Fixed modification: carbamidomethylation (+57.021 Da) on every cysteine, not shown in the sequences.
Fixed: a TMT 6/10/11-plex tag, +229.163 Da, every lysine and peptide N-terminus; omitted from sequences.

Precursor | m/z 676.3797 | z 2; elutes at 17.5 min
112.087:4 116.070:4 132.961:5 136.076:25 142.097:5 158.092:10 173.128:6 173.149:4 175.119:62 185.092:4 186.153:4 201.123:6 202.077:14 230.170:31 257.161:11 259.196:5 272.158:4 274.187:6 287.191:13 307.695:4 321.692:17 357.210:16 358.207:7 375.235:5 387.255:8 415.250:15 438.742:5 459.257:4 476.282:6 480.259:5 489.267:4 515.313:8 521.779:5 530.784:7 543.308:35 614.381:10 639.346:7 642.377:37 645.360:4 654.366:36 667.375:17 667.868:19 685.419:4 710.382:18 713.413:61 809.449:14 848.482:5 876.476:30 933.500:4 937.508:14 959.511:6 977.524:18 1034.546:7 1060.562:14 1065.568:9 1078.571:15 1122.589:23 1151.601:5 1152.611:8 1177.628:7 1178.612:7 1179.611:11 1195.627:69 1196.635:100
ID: GQQVAYTTVR (confident)
Precursor error: -0.7 ppm
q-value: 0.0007
Matched peaks: y1 = 175.119, b5 = 713.413, b4 = 642.377, b3 = 543.308, cleaved tag = 230.170, b6 = 876.476, immonium Y = 136.076, parent-NH3²⁺ = 667.868, y6 = 710.382, b7 = 977.524, parent-H2O²⁺ = 667.375, b2 = 415.250, b8 = 1078.571, b8-H2O = 1060.562, y8 = 937.508, y7 = 809.449, b1 = 287.191, y2-NH3 = 257.161, a4 = 614.381, y1-NH3 = 158.092, y9 = 1065.568, a3 = 515.313, a2 = 387.255, y5 = 639.346, y3-NH3 = 358.207, y2 = 274.187, y4 = 476.282, internal TV-CO = 173.128, b7-H2O = 959.511, internal TV = 201.123, a6 = 848.482, y3 = 375.235, a1 = 259.196, immonium R-NH3 = 112.087, y4-NH3 = 459.257, a5 = 685.419

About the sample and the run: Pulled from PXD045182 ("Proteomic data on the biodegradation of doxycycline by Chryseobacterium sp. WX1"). The material is from Chryseobacterium sp. P567. Recorded for this sample: strain: WX1; material: cells; time: 24 h; medium: doxycycline degradation medium. The proteins were cleaved with trypsin. Spectra were acquired by HCD fragmentation; the instrument was Orbitrap Exploris 480.